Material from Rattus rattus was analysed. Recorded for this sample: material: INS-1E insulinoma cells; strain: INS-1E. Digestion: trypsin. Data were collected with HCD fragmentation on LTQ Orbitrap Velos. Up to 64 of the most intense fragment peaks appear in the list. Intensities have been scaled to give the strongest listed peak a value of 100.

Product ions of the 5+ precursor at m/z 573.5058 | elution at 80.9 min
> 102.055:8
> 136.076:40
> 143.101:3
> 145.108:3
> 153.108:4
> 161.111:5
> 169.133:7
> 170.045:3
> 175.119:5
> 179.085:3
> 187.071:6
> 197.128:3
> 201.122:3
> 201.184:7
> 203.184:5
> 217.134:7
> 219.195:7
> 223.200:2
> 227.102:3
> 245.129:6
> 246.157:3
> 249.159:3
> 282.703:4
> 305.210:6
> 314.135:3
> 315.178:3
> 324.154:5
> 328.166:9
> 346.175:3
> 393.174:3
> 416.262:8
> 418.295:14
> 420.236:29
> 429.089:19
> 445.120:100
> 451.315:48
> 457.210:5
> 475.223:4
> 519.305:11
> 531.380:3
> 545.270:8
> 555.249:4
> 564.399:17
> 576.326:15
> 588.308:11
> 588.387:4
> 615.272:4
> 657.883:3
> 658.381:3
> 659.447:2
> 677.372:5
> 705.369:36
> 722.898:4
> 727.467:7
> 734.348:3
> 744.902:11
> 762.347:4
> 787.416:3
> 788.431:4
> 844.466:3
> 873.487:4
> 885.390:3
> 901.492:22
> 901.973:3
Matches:
1. [+304.2054]-DVGEPVPFTEPPESFGFYIK[+304.2054] 90%
Modified residues: an iTRAQ 8-plex tag on the N-terminus and an iTRAQ 8-plex tag on K20; Precursor mass error: -0.5 ppm; Intensity explained: 54%; Bonds covered: 9 of 19; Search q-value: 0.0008; Measured neutral mass: 2862.493 Da; Residues the ladder does not order: P5-V6, P7-E10, P11-F17
Peak identities: {"immonium E": 102.055, "immonium Y": 136.076, "internal PV-CO": 169.133, "internal GE": 187.071, "internal PV": 197.128, "internal PF-CO": 217.134, "internal EP": 227.102, "internal PF": 245.129, "y_2 2+": 282.703, "cleaved tag": 305.210, "internal PES": 314.135, "internal EPP": 324.154, "internal PFT-H2O": 328.166, "internal PFT": 346.175, "b_1": 420.236, "y_1": 451.315, "internal PFTE": 475.223, "b_2": 519.305, "y_2": 564.399, "b_3": 576.326, "internal PPESFG": 615.272, "a_4": 677.372, "b_4": 705.369, "y_3": 727.467, "y_10 2+": 744.902, "a_6": 873.487, "b_6": 901.492}